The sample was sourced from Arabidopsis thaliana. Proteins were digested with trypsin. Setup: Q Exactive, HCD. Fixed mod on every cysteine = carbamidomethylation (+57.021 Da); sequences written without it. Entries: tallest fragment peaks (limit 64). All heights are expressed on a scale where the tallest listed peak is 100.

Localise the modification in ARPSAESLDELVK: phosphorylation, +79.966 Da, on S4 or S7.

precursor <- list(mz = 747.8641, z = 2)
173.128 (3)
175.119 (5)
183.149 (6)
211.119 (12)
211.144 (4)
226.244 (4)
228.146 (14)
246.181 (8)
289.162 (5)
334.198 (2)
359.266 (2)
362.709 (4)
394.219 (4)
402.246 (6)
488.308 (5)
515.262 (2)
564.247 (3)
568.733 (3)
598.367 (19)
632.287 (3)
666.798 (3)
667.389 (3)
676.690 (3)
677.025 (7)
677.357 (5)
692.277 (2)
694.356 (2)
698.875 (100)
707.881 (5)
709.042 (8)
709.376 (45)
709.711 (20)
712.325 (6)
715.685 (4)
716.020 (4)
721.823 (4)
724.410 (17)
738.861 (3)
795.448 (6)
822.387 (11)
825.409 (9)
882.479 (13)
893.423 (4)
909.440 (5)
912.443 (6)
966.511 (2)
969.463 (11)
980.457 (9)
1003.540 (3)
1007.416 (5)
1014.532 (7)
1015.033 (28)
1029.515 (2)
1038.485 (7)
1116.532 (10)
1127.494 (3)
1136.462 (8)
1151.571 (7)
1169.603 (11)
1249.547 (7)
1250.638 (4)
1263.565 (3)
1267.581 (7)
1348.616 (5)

Ion evidence (b6 at 692.277 and y9 at 1003.540) fits S4, not S7. Modified at S4: ARPS[+79.9663]AESLDELVK.

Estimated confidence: high, 98%
Fragment matches: y2 246.181; y3 359.266; y4 488.308; y9 1003.540; y11 1267.581; b2 228.146; b6 692.277; b9 1007.416; b10 1136.462; b10++ 568.733; b11 1249.547; b12 1348.616; y11-H3PO4 1169.603; b2-NH3 211.119; b4-H3PO4 394.219; b9-H3PO4 909.440; b10-H3PO4 1038.485; b11-H3PO4 1151.571; b12-H3PO4 1250.638; precursor-H3PO4++ 698.875; precursor-H2O++ 738.861